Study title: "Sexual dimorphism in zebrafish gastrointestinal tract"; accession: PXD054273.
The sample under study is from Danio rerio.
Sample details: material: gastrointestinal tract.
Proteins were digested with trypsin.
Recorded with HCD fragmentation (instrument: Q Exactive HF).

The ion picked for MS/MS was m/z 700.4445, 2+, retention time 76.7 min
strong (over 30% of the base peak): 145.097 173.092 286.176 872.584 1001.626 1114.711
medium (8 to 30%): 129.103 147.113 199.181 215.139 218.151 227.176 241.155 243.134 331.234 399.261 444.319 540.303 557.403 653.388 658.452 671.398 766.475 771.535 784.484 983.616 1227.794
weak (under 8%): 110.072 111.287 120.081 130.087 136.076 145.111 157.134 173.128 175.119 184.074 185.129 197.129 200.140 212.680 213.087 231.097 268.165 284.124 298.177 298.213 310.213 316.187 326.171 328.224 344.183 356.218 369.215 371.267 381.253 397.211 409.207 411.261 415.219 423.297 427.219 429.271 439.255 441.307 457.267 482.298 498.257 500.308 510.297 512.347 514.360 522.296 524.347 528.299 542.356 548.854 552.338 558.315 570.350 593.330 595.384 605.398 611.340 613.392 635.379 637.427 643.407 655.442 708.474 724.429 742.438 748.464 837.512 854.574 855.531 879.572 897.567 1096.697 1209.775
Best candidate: TALLETLTLLLAK
Assignment confidence: confident, 99%
Alternatives: none in contention
Elemental formula: C65H118N14O19
Theoretical neutral mass: 1398.8698 Da
Matched intensity: 79%
Source protein: Stalled ribosome sensor GCN1 (gcn1, A0AC58G8S1)
Protein positions: 2320-2332
Observed mass: 1398.874 Da
Peak annotations: 129.103 -> y1-H2O, 130.087 -> y1-NH3, 145.097 -> a2, 147.113 -> y1, 157.134 -> internal AL-CO, 173.092 -> b2, 185.129 -> internal AL, 197.129 -> internal TL-H2O, 199.181 -> internal LL-CO, 200.140 -> y2-H2O, 213.087 -> internal ET-H2O, 215.139 -> internal TL, 218.151 -> y2, 227.176 -> internal LL, 231.097 -> internal ET, 243.134 -> internal LE, 268.165 -> b3-H2O, 286.176 -> b3, 298.177 -> internal TLT-H2O, 298.213 -> internal ALL, 310.213 -> internal LTL-H2O, 316.187 -> internal TLT, 326.171 -> internal LET-H2O, 328.224 -> internal LTL, 331.234 -> y3, 344.183 -> internal LET, 356.218 -> internal LLE, 371.267 -> a4, 381.253 -> b4-H2O, 399.261 -> b4, 429.271 -> internal TLTL, 441.307 -> internal LTLL, 444.319 -> y4, 457.267 -> internal LLET, 500.308 -> a5, 510.297 -> b5-H2O, 528.299 -> b5, 548.854 -> y10-H2O++, 557.403 -> y5, 605.398 -> y11-H2O++, 611.340 -> b6-H2O, 658.452 -> y6, 724.429 -> b7-H2O, 742.438 -> b7, 771.535 -> y7, 854.574 -> y8-H2O, 872.584 -> y8, 983.616 -> y9-H2O, 1001.626 -> y9, 1096.697 -> y10-H2O, 1114.711 -> y10, 1209.775 -> y11-H2O, 1227.794 -> y11